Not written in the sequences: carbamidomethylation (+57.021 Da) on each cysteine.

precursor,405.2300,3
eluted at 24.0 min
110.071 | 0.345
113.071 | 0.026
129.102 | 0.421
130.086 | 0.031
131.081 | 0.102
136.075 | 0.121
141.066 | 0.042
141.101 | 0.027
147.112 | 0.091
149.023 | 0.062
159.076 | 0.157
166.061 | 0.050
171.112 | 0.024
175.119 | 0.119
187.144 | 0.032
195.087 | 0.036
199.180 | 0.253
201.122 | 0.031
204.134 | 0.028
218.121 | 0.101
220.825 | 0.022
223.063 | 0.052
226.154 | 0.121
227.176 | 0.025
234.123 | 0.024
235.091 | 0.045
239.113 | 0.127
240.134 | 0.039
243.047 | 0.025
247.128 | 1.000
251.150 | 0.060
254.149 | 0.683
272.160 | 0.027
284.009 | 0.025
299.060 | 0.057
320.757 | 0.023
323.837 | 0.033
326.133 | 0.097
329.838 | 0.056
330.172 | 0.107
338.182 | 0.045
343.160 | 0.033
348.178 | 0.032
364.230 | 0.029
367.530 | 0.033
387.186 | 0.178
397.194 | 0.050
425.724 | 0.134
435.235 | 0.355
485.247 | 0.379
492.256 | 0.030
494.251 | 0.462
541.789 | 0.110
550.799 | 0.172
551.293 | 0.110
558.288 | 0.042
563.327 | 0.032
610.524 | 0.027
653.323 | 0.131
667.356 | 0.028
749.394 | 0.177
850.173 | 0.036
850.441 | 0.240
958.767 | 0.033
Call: IIHTGEKPYR
Certainty: 0.60
Next best: ILHTGEKPYR (prob. 0.30)
Leucine and isoleucine cannot be told apart here.
Explained peaks (top candidate): [(110.071, "Imm-H"), (131.081, "TG-28 internal"), (136.075, "Imm-Y"), (141.066, "TG-18 internal"), (159.076, "TG internal"), (175.119, "y1"), (199.180, "a2"), (218.121, "y3^2+"), (226.154, "KP internal"), (227.176, "b2"), (239.113, "HT internal"), (251.150, "IH internal"), (329.838, "y8^3+"), (338.182, "y2"), (364.230, "b3"), (367.530, "y9^3+"), (425.724, "y7^2+"), (435.235, "y3"), (485.247, "y8-18^2+"), (494.251, "y8^2+"), (541.789, "y9-18^2+"), (550.799, "y9^2+"), (563.327, "y4"), (749.394, "y6"), (850.441, "y7")]

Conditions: Origin (species): Homo sapiens. Proteins were subjected to digestion with trypsin. Acquired with HCD fragmentation.